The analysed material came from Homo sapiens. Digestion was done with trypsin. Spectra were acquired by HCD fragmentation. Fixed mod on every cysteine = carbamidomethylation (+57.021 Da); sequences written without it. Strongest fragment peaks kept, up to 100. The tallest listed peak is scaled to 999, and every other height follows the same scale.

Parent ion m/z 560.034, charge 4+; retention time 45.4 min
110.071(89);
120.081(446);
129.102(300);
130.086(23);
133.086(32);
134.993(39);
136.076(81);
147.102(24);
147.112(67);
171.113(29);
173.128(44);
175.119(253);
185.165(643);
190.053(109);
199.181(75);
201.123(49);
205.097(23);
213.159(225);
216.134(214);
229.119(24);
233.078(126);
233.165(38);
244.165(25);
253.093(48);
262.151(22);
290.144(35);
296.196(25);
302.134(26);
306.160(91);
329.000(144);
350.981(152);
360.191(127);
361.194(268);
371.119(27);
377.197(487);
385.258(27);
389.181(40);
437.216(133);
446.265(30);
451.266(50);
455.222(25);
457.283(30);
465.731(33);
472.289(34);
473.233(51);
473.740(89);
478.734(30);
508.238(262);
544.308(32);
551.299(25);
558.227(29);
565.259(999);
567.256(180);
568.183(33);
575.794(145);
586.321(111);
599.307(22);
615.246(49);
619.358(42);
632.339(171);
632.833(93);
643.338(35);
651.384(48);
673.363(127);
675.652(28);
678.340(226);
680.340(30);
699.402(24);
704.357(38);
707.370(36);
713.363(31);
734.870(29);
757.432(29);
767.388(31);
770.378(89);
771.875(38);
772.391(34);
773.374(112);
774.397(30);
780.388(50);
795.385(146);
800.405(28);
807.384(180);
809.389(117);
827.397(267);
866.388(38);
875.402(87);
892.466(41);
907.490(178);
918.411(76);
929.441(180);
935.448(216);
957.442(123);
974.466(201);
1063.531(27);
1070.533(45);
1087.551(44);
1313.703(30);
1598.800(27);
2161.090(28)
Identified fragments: 120.081: imm. F, 171.113: LG internal, 173.128: IS-CO internal, 175.119: y1, 185.165: a2, 201.123: IS internal, 205.097: GF internal, 213.159: b2, 216.134: SK internal, 229.119: LD internal, 306.160: y2, 377.197: y3, 473.233: SKQE internal, 478.734: b9-H2O++, 508.238: y4, 565.259: y5, 575.794: y10++, 599.307: b5, 632.339: y11++, 643.338: b12-NH3++, 675.652: y18+++, 678.340: y6, 707.370: b13-NH3++, 713.363: y19+++, 770.378: b7, 771.875: b14-NH3++, 780.388: b14++, 807.384: y7, 809.389: b8-H2O, 827.397: b8, 918.411: y8-NH3, 935.448: y8, 957.442: b9-NH3, 974.466: b9, 1063.531: y9, 1070.533: b10-NH3, 1087.551: b10
Peptide matches:
1. VLDRDGNGFISKQELGMAMR, probability 99%
PTMs: none
Calculated mass: 2236.1093 Da
Bonds covered: 16 of 19
Protein's organism: Homo sapiens
Residues the ladder does not order: D3-D5, G6-N7